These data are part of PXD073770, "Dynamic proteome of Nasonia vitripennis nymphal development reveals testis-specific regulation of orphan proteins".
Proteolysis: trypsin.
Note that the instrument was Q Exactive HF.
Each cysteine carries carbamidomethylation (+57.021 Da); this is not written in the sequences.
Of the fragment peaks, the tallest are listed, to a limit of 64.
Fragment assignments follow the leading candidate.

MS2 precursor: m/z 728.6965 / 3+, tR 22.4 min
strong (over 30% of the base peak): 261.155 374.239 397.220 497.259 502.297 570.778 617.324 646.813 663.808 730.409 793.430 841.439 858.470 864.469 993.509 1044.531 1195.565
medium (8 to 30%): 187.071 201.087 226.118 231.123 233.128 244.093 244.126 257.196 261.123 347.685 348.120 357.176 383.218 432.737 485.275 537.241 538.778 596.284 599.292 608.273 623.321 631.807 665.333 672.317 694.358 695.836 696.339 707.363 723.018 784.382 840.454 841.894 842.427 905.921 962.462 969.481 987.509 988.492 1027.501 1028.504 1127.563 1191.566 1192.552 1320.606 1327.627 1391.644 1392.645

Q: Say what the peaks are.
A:
| m/z | ion |
|---|---|
| 187.071 | int(DA) |
| 201.087 | int(AE) |
| 244.093 | int(DQ) |
| 244.126 | y(2)-NH3 |
| 257.196 | b(2) |
| 261.155 | y(2) |
| 347.685 | b(6)²⁺ |
| 348.120 | int(AEM(ox)) |
| 357.176 | int(QID) |
| 374.239 | y(3) |
| 397.220 | b(7)²⁺ |
| 432.737 | b(8)²⁺ |
| 485.275 | y(4)-NH3 |
| 497.259 | b(9)²⁺ |
| 502.297 | y(4) |
| 570.778 | b(10)²⁺ |
| 596.284 | y(10)²⁺ |
| 599.292 | b(11)²⁺ |
| 617.324 | y(5) |
| 623.321 | b(5) |
| 663.808 | b(12)²⁺ |
| 694.358 | b(6) |
| 707.363 | precursor-CH4SO³⁺ |
| 723.018 | precursor-NH3³⁺ |
| 730.409 | y(6) |
| 784.382 | b(14)²⁺ |
| 793.430 | b(7) |
| 840.454 | y(7)-H2O |
| 841.439 | y(7)-NH3 |
| 841.894 | b(15)²⁺ |
| 858.470 | y(7) |
| 864.469 | b(8) |
| 905.921 | b(16)²⁺ |
| 962.462 | b(17)²⁺ |
| 987.509 | y(8) |
| 993.509 | b(9) |
| 1027.501 | y(9)-NH3 |
| 1028.504 | y(9)-NH3 iso1 |
| 1044.531 | y(9) |
| 1127.563 | y(10)-CH4SO |
| 1191.566 | y(10) |
| 1320.606 | y(11) |
| 1391.644 | y(12) |
| 1392.645 | y(12) iso1 |

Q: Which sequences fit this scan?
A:
  KKHNDAVAEM(ox)GEQIDQLNK (99%)

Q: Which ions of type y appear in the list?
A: y2, y3, y4, y5, y6, y7, y8, y9, y10, y11 and y12.